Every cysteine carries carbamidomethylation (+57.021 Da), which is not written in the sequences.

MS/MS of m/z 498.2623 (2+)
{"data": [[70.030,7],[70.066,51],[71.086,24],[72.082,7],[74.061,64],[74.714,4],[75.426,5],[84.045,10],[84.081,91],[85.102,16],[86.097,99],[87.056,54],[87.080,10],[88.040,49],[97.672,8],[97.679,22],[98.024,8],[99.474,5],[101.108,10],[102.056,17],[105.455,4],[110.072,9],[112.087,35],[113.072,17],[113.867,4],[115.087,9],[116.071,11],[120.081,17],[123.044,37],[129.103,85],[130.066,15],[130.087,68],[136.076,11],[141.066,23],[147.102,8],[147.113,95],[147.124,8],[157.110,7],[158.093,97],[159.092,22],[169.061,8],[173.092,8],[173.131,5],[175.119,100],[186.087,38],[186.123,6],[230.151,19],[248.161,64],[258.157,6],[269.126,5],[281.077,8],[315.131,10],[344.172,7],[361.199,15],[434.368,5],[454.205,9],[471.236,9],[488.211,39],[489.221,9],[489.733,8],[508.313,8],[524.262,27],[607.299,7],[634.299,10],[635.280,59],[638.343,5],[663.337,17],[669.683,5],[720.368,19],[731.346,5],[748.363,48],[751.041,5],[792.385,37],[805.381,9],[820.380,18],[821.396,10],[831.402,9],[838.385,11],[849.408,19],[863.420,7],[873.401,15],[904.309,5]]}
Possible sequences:
  TRDDFLTK, confident, 99%
PTMs: none | Molecular formula: C43H70N12O15 | Theoretical neutral mass: 994.5084 Da | Error: +1.7 ppm | Share of listed intensity explained: 48% | Source protein: Uncharacterized protein (LtaPh_3510000, A0A640KYG1)
Ion assignments: 147.113: y1, 248.161: y2, 508.313: y4, 258.157: b2, 488.211: b4, 635.280: b5, 748.363: b6, 849.408: b7, 129.103: y1-H2O, 130.087: y1-NH3, 230.151: y2-H2O, 831.402: b7-H2O, 74.061: a1, 720.368: a6, 84.081: Imm-K-NH3, 86.097: Imm-L/I, 88.040: Imm-D, 101.108: Imm-K, 112.087: Imm-R-NH3, 120.081: Imm-F
Probable co-eluting peptide: NAERYWR (2+), giving 175.119: y1, 186.087: b2, 315.131: b3, 361.199: y2, 524.262: y3, 634.299: b5, 820.380: b6

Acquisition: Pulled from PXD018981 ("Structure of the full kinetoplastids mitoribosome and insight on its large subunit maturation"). Species listed for the study: Leishmania tarentolae and Trypanosoma cruzi cruzi. Proteins were proteolysed with trypsin. Setup: Q Exactive, HCD.